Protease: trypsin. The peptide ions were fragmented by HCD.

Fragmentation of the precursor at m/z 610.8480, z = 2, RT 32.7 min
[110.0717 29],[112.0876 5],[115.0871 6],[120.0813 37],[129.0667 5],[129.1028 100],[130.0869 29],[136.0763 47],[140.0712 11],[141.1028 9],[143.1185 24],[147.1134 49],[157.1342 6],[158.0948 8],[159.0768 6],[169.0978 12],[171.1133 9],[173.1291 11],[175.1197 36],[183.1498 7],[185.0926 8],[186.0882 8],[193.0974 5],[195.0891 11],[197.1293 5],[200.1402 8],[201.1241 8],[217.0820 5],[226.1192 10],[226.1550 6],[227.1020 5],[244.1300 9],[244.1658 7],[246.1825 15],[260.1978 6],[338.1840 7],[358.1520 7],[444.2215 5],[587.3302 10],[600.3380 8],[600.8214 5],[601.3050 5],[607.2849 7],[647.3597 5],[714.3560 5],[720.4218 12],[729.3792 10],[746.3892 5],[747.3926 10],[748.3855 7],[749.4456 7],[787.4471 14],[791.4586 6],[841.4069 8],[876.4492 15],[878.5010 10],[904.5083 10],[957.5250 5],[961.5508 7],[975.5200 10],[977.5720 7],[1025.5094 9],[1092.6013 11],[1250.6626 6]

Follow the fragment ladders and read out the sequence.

In neutral form, the 2+ precursor at m/z 610.8480 has a mass of 1219.681 Da.

Series: y; read from: C-terminus; start: water plus a proton (19.018):
y1 147.1134: +128.0956 = K
y2 246.1825: +99.0691 = V
y? 878.5010: +632.3185 = a gap of unknown composition
y? 977.5720: +99.0710 = V
y? 1092.6013: +115.0293 = D
MH+ - last y ion: 128.09 = K

Take a proton (1.007) as the start and read the b series from the N-terminus:
b2 244.1300: +243.1227 = a gap that may be D + K, or R + S (this step gives no order)
b? 729.3792: +485.2492 = a gap of unknown composition
b? 876.4492: +147.0700 = F
b? 975.5200: +99.0708 = V
Subtract the last b ion from the whole peptide (MH+, less water): 227.16 = a gap that may be A + R, or K + V (this step gives no order)

Across the two ladders, b 729.3792 to the complement of y 878.5010: 386.18 = a gap of unknown composition

These steps get as far as KDV[gap 386.18]FVVK, leaving the gaps open.

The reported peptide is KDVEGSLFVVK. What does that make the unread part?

386.18 = EGSL (calculated 386.180)
The peptide's calculated mass is 1219.681 Da.

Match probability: 99%
Ion assignments:
* 129.10 = y1-H2O
* 147.11 = y1
* 120.08 = imm(F)
* 130.09 = y1-NH3
* 876.45 = b8
* 246.18 = y2
* 1092.60 = y10
* 729.38 = b7
* 878.50 = y8
* 975.52 = b9
* 226.12 = b2-H2O
* 244.13 = b2
* 977.57 = y9
* 227.10 = b2-NH3